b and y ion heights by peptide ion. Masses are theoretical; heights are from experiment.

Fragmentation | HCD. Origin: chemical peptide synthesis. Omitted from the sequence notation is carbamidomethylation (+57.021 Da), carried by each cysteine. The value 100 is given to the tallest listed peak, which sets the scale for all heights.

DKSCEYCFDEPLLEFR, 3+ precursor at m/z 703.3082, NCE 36
m/z 175.119: 14 y1
m/z 226.119: 8 y3++
m/z 244.129: 6 b2
m/z 322.187: 35 y2
m/z 331.161: 1 b3
m/z 387.729: 14 y6++
m/z 392.153: 3 b6++
m/z 451.230: 17 y3
m/z 491.192: 5 b4
m/z 564.314: 41 y4
m/z 603.216: 1 b9++
m/z 620.234: 13 b5
m/z 677.398: 31 y5
m/z 774.451: 100 y6
m/z 783.298: 12 b6
m/z 903.493: 17 y7
m/z 943.328: 9 b7
m/z 1018.520: 17 y8
m/z 1090.397: 1 b8
m/z 1165.589: 7 y9
m/z 1205.424: 7 b9
m/z 1334.466: 1 b10

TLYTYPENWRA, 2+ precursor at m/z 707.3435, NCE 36
m/z 215.139: 33 b2
m/z 246.156: 3 y2
m/z 378.202: 5 b3
m/z 386.690: 9 y6++
m/z 432.235: 4 y3
m/z 468.222: 2 y7++
m/z 479.250: 2 b4
m/z 546.278: 16 y4
m/z 675.321: 6 y5
m/z 772.374: 100 y6
m/z 935.437: 31 y7
m/z 1036.485: 38 y8
m/z 1199.548: 33 y9

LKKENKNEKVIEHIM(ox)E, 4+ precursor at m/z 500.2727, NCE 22
m/z 148.060: 25 y1
m/z 242.186: 3 b2
m/z 295.096: 10 y2
m/z 371.235: 4 b6++
m/z 371.552: 5 b9+++
m/z 394.186: 4 y6++
m/z 404.575: 16 b10+++
m/z 408.180: 6 y3
m/z 442.270: 6 b11+++
m/z 443.721: 5 y7++
m/z 485.284: 5 b12+++
m/z 492.777: 2 b8++
m/z 499.324: 4 b4
m/z 500.589: 100 y12+++
m/z 530.970: 24 b13+++
m/z 556.825: 11 b9++
m/z 568.665: 22 b14+++
m/z 586.301: 20 y14+++
m/z 606.359: 3 b10++
m/z 617.677: 60 b15+++
m/z 629.000: 13 y15+++
m/z 787.365: 5 y6
m/z 795.952: 7 b13++
m/z 886.434: 3 y7

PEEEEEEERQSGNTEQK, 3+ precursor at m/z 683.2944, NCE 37
m/z 147.113: 40 y1
m/z 227.103: 100 b2
m/z 275.171: 25 y2
m/z 356.145: 36 b3
m/z 485.188: 24 b4
m/z 505.262: 17 y4
m/z 717.826: 18 y12++
m/z 782.348: 34 y13++
m/z 911.390: 29 y15++
m/z 975.912: 18 y16++